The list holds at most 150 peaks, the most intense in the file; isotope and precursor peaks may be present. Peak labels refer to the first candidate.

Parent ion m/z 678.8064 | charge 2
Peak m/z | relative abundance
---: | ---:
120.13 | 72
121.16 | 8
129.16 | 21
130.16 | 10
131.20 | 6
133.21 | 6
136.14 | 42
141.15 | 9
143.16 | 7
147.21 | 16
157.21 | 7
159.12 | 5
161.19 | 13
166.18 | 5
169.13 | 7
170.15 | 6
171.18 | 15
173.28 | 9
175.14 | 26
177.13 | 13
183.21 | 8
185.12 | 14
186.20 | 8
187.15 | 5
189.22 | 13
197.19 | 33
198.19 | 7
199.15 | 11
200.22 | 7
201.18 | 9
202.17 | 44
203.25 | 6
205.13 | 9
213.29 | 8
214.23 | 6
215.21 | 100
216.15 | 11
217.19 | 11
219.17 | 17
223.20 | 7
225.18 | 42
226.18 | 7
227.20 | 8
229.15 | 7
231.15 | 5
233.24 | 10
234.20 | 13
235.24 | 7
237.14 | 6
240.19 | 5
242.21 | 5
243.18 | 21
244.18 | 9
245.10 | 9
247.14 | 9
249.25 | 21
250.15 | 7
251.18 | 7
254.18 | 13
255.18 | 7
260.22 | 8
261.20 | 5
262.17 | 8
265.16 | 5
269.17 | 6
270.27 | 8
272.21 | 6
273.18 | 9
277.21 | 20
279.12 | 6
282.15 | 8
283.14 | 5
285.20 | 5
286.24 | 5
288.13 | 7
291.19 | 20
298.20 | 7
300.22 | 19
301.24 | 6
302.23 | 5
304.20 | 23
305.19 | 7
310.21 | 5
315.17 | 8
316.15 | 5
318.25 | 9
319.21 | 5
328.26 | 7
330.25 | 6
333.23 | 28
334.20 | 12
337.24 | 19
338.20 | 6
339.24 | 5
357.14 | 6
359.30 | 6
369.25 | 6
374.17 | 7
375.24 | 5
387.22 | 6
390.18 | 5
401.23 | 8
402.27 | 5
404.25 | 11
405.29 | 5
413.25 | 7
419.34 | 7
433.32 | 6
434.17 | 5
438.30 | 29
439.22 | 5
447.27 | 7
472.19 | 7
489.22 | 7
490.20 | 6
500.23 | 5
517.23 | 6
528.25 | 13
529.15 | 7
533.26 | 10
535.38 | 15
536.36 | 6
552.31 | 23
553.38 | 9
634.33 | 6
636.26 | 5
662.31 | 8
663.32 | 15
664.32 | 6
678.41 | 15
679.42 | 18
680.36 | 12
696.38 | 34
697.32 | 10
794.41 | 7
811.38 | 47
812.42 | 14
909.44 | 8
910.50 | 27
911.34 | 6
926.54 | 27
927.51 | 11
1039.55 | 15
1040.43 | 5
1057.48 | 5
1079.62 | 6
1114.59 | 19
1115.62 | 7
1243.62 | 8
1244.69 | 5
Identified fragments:
ion	m/z
y1	175.14
y3	404.25
y4	533.26
y5	696.38
y6	811.38
y7	910.50
y8	1039.55
y10	1243.62
b2	171.18
b3	318.25
b4	447.27
y1-H2O	157.21
y2-H2O	272.21
y2-NH3	273.18
y3-NH3	387.22
b3-H2O	300.22
b5-H2O	528.25
a2	143.16
a4	419.34
F immonium	120.13
Y immonium	136.14
y5 M+1	697.32
y6 M+1	812.42
y7 M+1	911.34
y8 M+1	1040.43
y10 M+1	1244.69
Candidate sequences: {"LGFEVDYENDR": "secure"}
Monoisotopic mass: 1355.5994 Da | Mass error: -0.8 ppm | Cleavages seen: 9 of 10 | Source protein: Beta-galactosidase (LOC725756, A0A7M7FYN8) | Taxon: Apis mellifera | Measured neutral mass: 1355.598 Da

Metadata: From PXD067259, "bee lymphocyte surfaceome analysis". This one is from Apis mellifera. Sample conditions: material: hemocytes; extract: cell-surface tryptic shaving peptides. enzyme=trypsin. Spectra were recorded on Orbitrap Exploris 240 using HCD fragmentation. Low-resolution MS/MS; allow 0.5 m/z on fragment masses.